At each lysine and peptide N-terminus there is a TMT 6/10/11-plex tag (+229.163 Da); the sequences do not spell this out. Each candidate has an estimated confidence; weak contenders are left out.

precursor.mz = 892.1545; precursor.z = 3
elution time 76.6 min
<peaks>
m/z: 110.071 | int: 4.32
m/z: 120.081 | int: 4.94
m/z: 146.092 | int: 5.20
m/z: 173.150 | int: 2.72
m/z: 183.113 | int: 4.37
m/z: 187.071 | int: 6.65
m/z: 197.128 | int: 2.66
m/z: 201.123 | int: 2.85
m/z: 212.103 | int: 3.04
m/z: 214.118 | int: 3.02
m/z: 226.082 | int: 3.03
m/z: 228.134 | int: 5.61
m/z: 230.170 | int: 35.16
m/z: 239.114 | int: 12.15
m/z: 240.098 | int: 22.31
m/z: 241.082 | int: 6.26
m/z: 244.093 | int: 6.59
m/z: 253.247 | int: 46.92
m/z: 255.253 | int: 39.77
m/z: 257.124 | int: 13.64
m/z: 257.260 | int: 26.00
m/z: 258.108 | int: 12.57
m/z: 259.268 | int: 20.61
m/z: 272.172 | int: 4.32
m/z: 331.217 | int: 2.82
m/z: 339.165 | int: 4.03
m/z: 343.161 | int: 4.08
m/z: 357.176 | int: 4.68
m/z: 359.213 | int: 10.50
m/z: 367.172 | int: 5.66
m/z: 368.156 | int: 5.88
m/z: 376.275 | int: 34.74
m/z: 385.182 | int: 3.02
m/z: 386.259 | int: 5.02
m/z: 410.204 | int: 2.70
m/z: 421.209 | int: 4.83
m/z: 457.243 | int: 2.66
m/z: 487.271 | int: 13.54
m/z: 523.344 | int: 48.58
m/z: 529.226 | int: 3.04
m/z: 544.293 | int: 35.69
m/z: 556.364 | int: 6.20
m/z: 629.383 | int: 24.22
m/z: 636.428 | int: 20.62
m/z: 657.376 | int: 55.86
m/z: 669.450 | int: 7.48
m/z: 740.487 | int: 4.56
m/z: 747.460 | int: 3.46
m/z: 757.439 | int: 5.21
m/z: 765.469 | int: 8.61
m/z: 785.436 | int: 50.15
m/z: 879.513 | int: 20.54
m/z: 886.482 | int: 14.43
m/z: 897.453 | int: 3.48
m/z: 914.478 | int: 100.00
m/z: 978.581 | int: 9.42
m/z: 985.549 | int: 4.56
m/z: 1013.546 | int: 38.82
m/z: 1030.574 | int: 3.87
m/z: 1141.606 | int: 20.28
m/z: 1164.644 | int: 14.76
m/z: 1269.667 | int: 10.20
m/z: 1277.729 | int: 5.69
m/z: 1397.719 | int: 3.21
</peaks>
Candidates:
1) EQGIQEVQQQIGEVNEIFK | 0.99
Modifications: only the fixed ones
Chemical formula: C112[13C]8H194N28[15N]2O38
Monoisotopic mass: 2673.4379 Da
Precursor mass error: +1.4 ppm
Matched intensity: 75%
Cleavages seen: 17 of 18
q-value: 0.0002
Precursor neutral mass: 2673.442 Da
Identified fragments: {"376.275": "y1+", "523.344": "y2+", "636.428": "y3+", "765.469": "y4+", "879.513": "y5+", "978.581": "y6+", "1164.644": "y8+", "1277.729": "y9+", "359.213": "b1+", "487.271": "b2+", "544.293": "b3+", "657.376": "b4+", "785.436": "b5+", "914.478": "b6+", "1013.546": "b7+", "1141.606": "b8+", "1269.667": "b9+", "1397.719": "b10+", "747.460": "y4-H2O+", "897.453": "b6-NH3+", "331.217": "a1+", "629.383": "a4+", "757.439": "a5+", "985.549": "a7+", "886.482": "prec-NH3+++", "187.071": "internal GE", "214.118": "internal VN", "226.082": "internal NE-H2O", "228.134": "internal VQ", "240.098": "internal QE-H2O", "244.093": "internal NE", "257.124": "internal QQ", "258.108": "internal QE", "339.165": "internal QEV-H2O", "343.161": "internal EVN", "357.176": "internal QEV", "385.182": "internal QQQ", "120.081": "immonium F", "230.170": "tag ion"}

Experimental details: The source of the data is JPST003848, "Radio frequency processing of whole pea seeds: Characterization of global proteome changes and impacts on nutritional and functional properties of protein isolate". The sample was taken from Lathyrus oleraceus subsp. oleraceus. Sample conditions: material: seed protein isolate. Cleaved with trypsin. Instrument = Q Exactive.